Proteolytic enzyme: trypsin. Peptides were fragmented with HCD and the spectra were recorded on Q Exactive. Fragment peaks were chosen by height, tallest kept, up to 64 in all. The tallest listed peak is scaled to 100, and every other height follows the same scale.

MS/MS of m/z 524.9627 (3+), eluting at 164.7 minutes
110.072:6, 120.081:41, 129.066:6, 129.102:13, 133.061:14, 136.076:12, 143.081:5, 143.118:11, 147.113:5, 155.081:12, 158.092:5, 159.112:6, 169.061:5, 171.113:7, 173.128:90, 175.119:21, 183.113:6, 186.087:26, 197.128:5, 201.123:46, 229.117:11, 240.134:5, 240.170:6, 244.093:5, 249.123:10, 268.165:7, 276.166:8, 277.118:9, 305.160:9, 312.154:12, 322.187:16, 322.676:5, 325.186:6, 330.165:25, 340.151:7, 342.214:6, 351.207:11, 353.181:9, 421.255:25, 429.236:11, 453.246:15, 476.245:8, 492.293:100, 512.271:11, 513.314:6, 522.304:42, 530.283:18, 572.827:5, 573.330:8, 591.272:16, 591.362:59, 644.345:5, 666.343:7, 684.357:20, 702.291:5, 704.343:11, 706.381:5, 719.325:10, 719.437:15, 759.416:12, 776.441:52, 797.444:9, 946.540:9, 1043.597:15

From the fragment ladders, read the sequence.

The 3+ precursor ion, m/z 524.9627, has neutral mass 1571.866 Da.

y fragments, read from the C-terminus, starting with one water and one proton (19.018):
y1 175.119: +156.101 = R
y2 322.187: +147.068 = F
y3 421.255: +99.068 = V
y4 492.293: +71.038 = A
y5 591.362: +99.069 = V
y7 776.441: +185.079 = a gap that fits A + N, or G + Q (order open)
y9 946.540: +170.099 = a gap that fits A + V, or G + L/I (order open)
y10 1043.597: +97.057 = P
Mass difference, last y ion to MH+: 529.28 = a stretch that the mass alone does not identify

b ions, from the N-terminus, starting at a proton (1.007):
b2 201.123: +200.116 = a gap that fits L/I + S, or T + V (order open)
b3 330.165: +129.042 = E
b4 429.236: +99.071 = V
b5 530.283: +101.047 = T
b7 684.357: +154.074 = a gap that fits G + P (order open)
b8 797.444: +113.087 = L/I

b 684.357 plus y 946.540 differs from the neutral mass plus two protons by 57.02 = G

From these steps alone: [200.116]EVTPGL[185.079]VAVFR. Each L may be isoleucine.

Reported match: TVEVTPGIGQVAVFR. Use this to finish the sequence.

TV weighs 200.116, for the gap of 200.116.
GQ weighs 185.080, for the gap of 185.079.
Total: 1571.867 Da calculated, 1571.866 Da from the precursor.

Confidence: confident, 99%
Assigned peaks: imm. F (120.081); int GI-CO (143.118); int PG (155.081); y1-NH3 (158.092); int GI (171.113); a2 (173.128); y1 (175.119); b2-H2O (183.113); int GQ (186.087); b2 (201.123); int VE (229.117); int PGI (268.165); y2-NH3 (305.160); b3-H2O (312.154); y2 (322.187); int PGIG (325.186); b3 (330.165); y3 (421.255); b4 (429.236); int PGIGQ (453.246); y4 (492.293); b5-H2O (512.271); y10++ (522.304); b5 (530.283); y11++ (572.827); y11++ 13C (573.330); y5 (591.362); b7-H2O (666.343); b7 (684.357); y7-NH3 (759.416); y7 (776.441); b8 (797.444); y9 (946.540); y10 (1043.597)